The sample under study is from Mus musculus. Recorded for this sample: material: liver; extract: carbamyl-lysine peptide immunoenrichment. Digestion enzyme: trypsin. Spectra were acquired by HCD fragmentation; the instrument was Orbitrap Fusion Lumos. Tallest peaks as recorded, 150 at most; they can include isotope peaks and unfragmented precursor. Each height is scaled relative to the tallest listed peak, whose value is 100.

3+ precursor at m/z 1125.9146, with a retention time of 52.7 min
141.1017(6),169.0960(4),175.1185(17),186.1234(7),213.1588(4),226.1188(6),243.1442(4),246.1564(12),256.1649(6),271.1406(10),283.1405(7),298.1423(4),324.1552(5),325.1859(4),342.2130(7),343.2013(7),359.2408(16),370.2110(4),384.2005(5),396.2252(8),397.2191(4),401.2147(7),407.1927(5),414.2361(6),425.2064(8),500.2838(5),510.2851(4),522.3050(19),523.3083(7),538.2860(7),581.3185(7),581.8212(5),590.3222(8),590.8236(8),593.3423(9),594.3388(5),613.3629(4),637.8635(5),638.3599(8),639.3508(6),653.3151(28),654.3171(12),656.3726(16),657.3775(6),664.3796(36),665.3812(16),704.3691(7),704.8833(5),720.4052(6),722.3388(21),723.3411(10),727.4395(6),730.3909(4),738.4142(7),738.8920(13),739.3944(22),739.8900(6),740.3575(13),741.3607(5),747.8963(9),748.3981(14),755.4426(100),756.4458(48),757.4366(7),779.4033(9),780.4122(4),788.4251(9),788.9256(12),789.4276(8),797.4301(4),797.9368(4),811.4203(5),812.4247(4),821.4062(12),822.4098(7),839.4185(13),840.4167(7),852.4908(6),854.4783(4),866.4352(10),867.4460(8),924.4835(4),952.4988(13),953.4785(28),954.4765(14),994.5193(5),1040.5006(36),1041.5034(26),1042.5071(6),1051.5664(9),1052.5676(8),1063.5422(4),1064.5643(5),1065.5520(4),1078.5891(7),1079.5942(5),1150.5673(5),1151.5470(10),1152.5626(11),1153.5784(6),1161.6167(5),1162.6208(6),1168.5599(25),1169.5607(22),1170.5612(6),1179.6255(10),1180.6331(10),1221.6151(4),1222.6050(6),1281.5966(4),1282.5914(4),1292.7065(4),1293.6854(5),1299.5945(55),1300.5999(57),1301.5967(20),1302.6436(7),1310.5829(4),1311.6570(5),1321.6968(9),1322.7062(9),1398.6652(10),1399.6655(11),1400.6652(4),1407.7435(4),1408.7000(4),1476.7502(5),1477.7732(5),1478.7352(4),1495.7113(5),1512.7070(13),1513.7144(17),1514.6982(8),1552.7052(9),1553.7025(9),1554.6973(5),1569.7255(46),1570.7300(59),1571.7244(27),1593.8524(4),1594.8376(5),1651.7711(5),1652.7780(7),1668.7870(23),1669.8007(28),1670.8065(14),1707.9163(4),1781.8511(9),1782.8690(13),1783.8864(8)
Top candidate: AALSAGK(+58.01)VPPETIDSVIVGNVMQSSSDAAYLAR
Confidence in the match: 40%
Other possibilities: another sequence or form (prob. 60%)
Fragment annotation: y1 +R 175.1185, y2 +A 246.1564, y3 +L 359.2408, y4 +Y 522.3050, y5 +A 593.3423, y6 +A 664.3796, y7 +D 779.4033, y8 +S 866.4352, y9 +S 953.4785, y10 +S 1040.5006, y11 +Q 1168.5599, y12 +M 1299.5945, y13 +V 1398.6652, y14 +N 1512.7070, y15 +G 1569.7255, y16 +V 1668.7870, b3 +AAL 256.1649, b4 +S 343.2013, b5 +A 414.2361, b13 1293.6854, b14^2 +D 704.8833, b15^2 +S 748.3981, b16 +V 1594.8376, b17 +I 1707.9163, b17^2 854.4783, y3-NH3 342.2130, y8-NH3^2 425.2064, y11-H2O 1150.5673, y11-NH3 1151.5470, y12-H2O 1281.5966, y14-NH3 1495.7113, y15-NH3 1552.7052, y16-NH3 1651.7711, b4-H2O 325.1859, b5-H2O 396.2252, b7-H2O 639.3508, b8-H2O 738.4142, b8-NH3 739.3944, b12-H2O 1162.6208, b13-H2O^2 638.3599, b15-H2O 1477.7732, b15-NH3 1478.7352, b16-H2O^2 788.9256, int(VI) 213.1588, int(VGN) 271.1406, int(PPE) 324.1552, int(VGNV) 370.2110, int(PPETI) 538.2860, int(PPETID) 653.3151, y4+i 523.3083, int(PPETID)+i 654.3171, y6+i 665.3812, y7+i 780.4122, b16-H2O^2+i 789.4276, y8+i 867.4460, y9+i 954.4765, y10+i 1041.5034, y10+2i 1042.5071, y11+i 1169.5607, y11+2i 1170.5612, y12-H2O+i 1282.5914, y12+i 1300.5999, y12+2i 1301.5967, y13+i 1399.6655, y13+2i 1400.6652, y14+i 1513.7144, y15-NH3+i 1553.7025, y15-NH3+2i 1554.6973, y15+i 1570.7300, y15+2i 1571.7244, y16-NH3+i 1652.7780, y16+i 1669.8007, y16+2i 1670.8065